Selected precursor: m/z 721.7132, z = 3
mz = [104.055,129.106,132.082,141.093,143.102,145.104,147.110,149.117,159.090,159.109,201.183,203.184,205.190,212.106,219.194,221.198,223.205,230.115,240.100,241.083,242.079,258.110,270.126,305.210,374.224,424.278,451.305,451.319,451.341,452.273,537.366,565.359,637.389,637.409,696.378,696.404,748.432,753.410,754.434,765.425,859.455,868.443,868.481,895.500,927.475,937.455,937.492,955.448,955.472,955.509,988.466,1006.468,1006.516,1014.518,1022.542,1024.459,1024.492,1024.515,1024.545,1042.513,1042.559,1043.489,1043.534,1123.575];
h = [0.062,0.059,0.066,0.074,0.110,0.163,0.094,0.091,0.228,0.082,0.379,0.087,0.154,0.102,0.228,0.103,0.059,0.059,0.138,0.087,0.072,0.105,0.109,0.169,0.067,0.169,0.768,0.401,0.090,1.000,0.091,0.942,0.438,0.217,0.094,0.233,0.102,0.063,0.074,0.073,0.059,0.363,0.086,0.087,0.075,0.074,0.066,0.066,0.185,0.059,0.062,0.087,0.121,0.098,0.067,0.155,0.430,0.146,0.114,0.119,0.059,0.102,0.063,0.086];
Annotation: 451.319 (y1), 637.389 (y2), 1022.542 (y5), 452.273 (b1), 565.359 (b2), 696.404 (b3), 753.410 (b4), 868.443 (b5), 955.472 (b6), 1042.513 (b7), 937.455 (b6-H2O), 1024.492 (b7-H2O), 1123.575 (b8-H2O), 424.278 (a1), 537.366 (a2), 927.475 (a6), 159.090 (immonium W), 305.210 (tag ion)
Possible sequences:
* (+304.21)-FIMGDSSVQEQWK(+304.21) | firm
Formula: C83[13C]14H151N23[15N]2O28S
Monoisotopic mass: 2162.1291 Da
Error: -5.3 ppm
Share of listed intensity explained: 49%
Cleavages seen: 10 of 12
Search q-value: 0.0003
Source protein: Tyrosine-protein phosphatase non-receptor type (PTPN1, A0ABI7ZI89)
Residues the ladder does not order: Q9-Q11

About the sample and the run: The biological source of the sample is Felis catus. Sample conditions: time: 7 days post-infection. Digestion enzyme: trypsin. Data were collected on TripleTOF 5600.